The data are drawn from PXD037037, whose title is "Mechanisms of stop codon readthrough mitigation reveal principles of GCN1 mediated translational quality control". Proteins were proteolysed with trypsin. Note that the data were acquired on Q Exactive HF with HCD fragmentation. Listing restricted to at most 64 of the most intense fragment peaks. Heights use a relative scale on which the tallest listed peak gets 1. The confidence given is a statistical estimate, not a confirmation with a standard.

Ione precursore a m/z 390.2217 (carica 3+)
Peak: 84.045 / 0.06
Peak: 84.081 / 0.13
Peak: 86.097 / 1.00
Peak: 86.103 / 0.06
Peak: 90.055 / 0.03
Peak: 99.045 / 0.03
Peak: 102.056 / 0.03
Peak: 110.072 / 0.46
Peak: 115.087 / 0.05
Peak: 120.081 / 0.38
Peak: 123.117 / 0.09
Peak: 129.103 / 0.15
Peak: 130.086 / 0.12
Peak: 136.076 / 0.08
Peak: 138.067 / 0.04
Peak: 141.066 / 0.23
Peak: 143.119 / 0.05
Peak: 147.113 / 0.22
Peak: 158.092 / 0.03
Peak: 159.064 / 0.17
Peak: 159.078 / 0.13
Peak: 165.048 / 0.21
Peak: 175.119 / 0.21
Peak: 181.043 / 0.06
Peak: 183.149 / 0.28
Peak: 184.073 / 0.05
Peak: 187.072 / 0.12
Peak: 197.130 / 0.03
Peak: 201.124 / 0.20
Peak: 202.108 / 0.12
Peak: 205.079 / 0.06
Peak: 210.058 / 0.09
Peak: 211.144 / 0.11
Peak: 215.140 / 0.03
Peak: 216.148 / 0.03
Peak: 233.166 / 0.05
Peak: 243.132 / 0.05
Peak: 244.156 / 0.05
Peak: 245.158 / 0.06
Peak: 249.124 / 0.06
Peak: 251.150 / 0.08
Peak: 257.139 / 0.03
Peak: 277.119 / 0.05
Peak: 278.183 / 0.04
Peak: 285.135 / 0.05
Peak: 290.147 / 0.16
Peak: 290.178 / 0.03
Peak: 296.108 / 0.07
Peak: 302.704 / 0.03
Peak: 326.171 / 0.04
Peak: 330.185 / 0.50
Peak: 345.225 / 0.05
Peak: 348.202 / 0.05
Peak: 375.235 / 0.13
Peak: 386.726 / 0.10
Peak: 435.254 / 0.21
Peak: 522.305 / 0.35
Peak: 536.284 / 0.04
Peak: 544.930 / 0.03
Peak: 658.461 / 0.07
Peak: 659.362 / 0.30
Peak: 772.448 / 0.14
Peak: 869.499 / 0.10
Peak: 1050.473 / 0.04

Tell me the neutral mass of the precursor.
1167.643 Da. Working: subtract the proton mass 1.00728 from the m/z, then multiply by 3.

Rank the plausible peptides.
ADLPLHFSIR (firm, 99%)

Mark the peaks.
  86.10 L/I immonium
  330.19 y5++
  110.07 H immonium
  120.08 F immonium
  522.31 y4+
  659.36 y5+
  183.15 internal LP-CO
  435.25 y7++
  175.12 y1+
  201.12 internal SI
  772.45 y6+
  375.24 y3+
  159.08 a2+
  187.07 b2+
  211.14 internal LP
  869.50 y7+
  386.73 y6++
  251.15 internal LH
  285.14 internal HF
  348.20 internal PLH
  326.17 internal DLP
  158.09 y1-NH3+
  257.14 internal HF-CO

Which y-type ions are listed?
y1, y3, y4, y5, y6 and y7.